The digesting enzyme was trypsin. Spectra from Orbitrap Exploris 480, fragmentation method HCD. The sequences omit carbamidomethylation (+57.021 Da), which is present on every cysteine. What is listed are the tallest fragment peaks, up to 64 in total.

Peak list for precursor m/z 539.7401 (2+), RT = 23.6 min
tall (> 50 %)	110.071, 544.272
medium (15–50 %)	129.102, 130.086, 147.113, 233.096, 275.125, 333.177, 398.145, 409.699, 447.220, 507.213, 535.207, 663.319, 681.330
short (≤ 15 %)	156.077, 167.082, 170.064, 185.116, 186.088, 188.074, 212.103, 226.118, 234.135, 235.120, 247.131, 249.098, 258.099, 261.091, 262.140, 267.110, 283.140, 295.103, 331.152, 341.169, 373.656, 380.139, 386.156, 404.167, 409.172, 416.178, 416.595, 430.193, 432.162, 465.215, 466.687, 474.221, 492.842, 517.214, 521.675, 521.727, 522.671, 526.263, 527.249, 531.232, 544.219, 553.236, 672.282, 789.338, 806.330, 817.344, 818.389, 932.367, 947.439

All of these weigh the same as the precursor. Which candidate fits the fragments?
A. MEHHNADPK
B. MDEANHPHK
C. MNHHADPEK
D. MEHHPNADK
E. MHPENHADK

The answer is MEHHPNADK, option D. Count the b and y ions that match: 13 for A, 5 for B, 5 for C, 19 for D and 10 for E.

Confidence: 0.99
Fragment annotation: y1 +K at 147.113 | y2 +D at 262.140 | y3 +A at 333.177 | y4 +N at 447.220 | y5 +P at 544.272 | y6 +H at 681.330 | y6²⁺ at 341.169 | y7 +H at 818.389 | y7²⁺ at 409.699 | y8 +E at 947.439 | y8²⁺ at 474.221 | b2 +ME at 261.091 | b3 +H at 398.145 | b4 +H at 535.207 | b6²⁺ +PN at 373.656 | b7 +A at 817.344 | b7²⁺ at 409.172 | b8 +D at 932.367 | b8²⁺ at 466.687 | y1-H2O at 129.102 | y1-NH3 at 130.086 | y4-NH3 at 430.193 | y5-H2O at 526.263 | y5-NH3 at 527.249 | y6-H2O at 663.319 | y8-H2O²⁺ at 465.215 | b3-H2O at 380.139 | a2 at 233.096 | a4 at 507.213 | prec-NH3²⁺ at 531.232 | internal-NA at 186.088 | internal-PN at 212.103 | internal-HP at 235.120 | internal-HH-CO at 247.131 | internal-EH-H2O at 249.098 | internal-EH at 267.110 | internal-HH at 275.125 | internal-PNA at 283.140 | internal-EHH-H2O at 386.156 | internal-EHH at 404.167 | imm. H at 110.071